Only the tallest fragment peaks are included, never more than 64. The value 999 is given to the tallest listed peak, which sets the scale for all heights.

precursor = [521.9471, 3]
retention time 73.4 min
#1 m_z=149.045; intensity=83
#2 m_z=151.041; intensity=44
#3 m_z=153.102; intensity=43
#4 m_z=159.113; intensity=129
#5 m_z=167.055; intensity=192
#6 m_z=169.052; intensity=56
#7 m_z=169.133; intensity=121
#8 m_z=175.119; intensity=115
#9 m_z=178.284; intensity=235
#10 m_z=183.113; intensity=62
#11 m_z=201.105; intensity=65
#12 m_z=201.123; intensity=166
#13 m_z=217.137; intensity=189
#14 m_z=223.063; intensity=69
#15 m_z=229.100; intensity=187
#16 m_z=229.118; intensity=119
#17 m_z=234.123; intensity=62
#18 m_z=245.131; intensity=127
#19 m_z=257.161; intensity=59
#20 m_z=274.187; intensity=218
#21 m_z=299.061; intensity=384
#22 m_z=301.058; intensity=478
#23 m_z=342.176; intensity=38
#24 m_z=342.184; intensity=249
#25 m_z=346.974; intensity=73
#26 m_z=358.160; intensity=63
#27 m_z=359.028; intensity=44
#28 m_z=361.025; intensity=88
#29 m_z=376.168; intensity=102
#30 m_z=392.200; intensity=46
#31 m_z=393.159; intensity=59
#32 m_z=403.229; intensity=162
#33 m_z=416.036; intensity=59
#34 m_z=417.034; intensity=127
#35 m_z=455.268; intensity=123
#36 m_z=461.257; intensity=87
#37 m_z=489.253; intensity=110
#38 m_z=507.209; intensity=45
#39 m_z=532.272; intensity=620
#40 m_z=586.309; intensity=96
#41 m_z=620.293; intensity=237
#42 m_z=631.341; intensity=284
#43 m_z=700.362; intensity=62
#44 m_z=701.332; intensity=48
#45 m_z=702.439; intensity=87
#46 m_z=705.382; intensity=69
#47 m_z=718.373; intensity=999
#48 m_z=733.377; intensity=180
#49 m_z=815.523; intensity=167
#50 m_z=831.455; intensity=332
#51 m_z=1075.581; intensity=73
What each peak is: y1 +R at 175.119, y2 +V at 274.187, y3 +E at 403.229, y4 +E at 532.272, y5 +V at 631.341, y6 +S at 718.373, y7 +I at 831.455, y9 +MI at 1075.581, b2 +IM at 245.131, b3 +F at 392.200, b4 +P at 489.253, b5 +M at 620.293, b6 +I at 733.377, y2-NH3 at 257.161, y6-H2O at 700.362, a2 at 217.137, a4 at 461.257, a6 at 705.382, internal IS-H2O at 183.113, internal PM-CO at 201.105, internal IS at 201.123, internal PM at 229.100, internal VE at 229.118, internal PMI at 342.184, internal VEE at 358.160, internal MFP at 376.168, internal PMII at 455.268, internal MFPM at 507.209
Shortlist:
- IMFPMIISVEEVR, 99%
Calculated mass: 1562.8201 Da
Precursor mass error: -0.4 ppm
Matched intensity: 65%
Backbone bonds with an ion: 11 of 12
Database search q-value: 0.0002
Source protein: Phosphoenolpyruvate-protein phosphotransferase (ptsI, P08839)
Protein positions: 388-400
Precursor neutral mass: 1562.819 Da

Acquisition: The sample comes from Escherichia coli. Sample conditions: run type: fraction series; strain: K12; material: affinity pull-down eluate from cell lysate; genotype: SPA-tagged nusG; treatment: anti-FLAG pull-down, bait NusG; extract: sulfo-SDA crosslinked tryptic peptides, peptide size exclusion fraction; fraction: SEC fraction 08. The peptides result from digestion with trypsin. Spectra from Orbitrap Fusion Lumos.